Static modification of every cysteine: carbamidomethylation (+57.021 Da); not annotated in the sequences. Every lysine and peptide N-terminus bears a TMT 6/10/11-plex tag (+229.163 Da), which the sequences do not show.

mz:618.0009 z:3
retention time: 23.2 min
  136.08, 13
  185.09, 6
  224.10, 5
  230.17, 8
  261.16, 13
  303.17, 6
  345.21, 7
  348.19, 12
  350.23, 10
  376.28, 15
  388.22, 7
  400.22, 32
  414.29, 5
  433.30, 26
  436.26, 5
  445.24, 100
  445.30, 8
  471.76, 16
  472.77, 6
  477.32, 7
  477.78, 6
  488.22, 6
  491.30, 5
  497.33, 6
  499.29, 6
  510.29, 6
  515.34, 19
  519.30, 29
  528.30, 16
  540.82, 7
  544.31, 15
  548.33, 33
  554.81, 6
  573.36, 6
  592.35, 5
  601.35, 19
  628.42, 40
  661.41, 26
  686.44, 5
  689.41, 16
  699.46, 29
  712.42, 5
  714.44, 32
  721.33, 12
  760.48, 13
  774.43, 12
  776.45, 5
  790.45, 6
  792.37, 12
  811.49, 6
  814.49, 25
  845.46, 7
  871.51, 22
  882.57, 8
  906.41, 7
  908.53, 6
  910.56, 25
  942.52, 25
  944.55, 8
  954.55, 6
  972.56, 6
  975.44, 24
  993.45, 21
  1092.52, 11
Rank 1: W[Dioxidation]DSAAGGSVVLDGK
Confidence: 0.85
Other candidates: none found
Modified residues: dioxidation on W1; Calculated mass: 1850.9780 Da; Precursor error: +1.6 ppm; Share of listed intensity explained: 23%; Cleavages seen: 9 of 13; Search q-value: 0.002
Assigned peaks: y3 at 548.33; y4 at 661.41; y2 at 433.30; b8-H2O at 975.44; b8 at 993.45; y1 at 376.28; y5 at 760.48; b5 at 792.37; b4 at 721.33; b9 at 1092.52; cleaved tag at 230.17; b7 at 906.41

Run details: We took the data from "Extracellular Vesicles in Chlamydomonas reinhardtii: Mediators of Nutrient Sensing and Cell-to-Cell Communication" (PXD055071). Sample from Chlamydomonas reinhardtii. Sample details: material: extracellular vesicles from culture medium. Protease: trypsin. Spectra were acquired by HCD fragmentation; the instrument was Orbitrap Fusion.